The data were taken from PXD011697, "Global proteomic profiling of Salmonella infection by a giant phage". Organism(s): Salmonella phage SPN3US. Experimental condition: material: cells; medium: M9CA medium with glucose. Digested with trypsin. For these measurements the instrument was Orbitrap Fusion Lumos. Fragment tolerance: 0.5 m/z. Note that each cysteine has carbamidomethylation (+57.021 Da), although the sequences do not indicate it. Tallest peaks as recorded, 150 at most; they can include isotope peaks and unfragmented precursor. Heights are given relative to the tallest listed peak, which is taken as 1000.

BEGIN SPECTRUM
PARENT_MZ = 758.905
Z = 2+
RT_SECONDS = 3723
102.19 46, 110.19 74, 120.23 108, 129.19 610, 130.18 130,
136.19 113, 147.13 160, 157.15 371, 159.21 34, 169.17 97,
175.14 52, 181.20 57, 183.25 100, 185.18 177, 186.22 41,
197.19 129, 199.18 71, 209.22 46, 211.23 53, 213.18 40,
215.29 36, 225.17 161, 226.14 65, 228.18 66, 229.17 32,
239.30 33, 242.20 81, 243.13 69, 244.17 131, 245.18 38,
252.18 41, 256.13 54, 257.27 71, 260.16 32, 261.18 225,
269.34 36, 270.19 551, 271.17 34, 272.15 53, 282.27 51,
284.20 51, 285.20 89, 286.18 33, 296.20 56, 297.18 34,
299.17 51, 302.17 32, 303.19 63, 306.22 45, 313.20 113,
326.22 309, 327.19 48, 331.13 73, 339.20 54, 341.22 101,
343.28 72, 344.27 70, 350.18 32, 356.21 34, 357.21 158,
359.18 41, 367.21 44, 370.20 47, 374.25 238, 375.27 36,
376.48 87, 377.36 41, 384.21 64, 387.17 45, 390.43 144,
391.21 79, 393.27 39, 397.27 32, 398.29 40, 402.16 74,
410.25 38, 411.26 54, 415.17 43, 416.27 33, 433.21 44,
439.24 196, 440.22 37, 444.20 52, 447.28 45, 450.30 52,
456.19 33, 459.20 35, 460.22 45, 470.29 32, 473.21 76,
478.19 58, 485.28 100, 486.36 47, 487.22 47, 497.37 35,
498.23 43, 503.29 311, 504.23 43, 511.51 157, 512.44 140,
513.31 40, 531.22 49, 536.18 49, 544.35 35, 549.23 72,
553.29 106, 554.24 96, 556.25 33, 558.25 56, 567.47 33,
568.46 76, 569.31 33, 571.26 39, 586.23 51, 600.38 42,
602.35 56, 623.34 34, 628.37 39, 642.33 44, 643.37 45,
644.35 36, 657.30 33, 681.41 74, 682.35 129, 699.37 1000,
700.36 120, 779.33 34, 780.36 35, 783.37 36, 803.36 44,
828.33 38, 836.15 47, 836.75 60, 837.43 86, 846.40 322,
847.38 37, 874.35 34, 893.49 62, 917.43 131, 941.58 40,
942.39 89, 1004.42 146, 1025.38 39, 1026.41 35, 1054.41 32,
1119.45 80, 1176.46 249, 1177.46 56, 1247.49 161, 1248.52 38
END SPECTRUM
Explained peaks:
120.23 → Imm-F
129.19 → a2 or y1-H2O
147.13 → y1
157.15 → b2
242.20 → a3
244.17 → y2-NH3
252.18 → b3-H2O
261.18 → y2
270.19 → b3
313.20 → a4
341.22 → b4
356.21 → y3-H2O
357.21 → y3-NH3
370.20 → a5
374.25 → y3
375.27 → y3 iso1
398.29 → b5
485.28 → a6 or y4-H2O
503.29 → y4
504.23 → y4 iso1
600.38 → b7
602.35 → y5
682.35 → y6-NH3
699.37 → y6
700.36 → y6 iso1
846.40 → y7
847.38 → y7 iso1
917.43 → y8
1004.42 → y9
1176.46 → y11
1177.46 → y11 iso1
1247.49 → y12
1248.52 → y12 iso1
Match: GVIAGDSAFPVELNK, 99%
Mods: none | Formula: C68H109N17O22 | Share of listed intensity explained: 46% | Bond coverage: 13 of 14 | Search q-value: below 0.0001 | Protein's organism: Salmonella phage | Observed mass: 1515.795 Da | Order taken from the database: G1-V2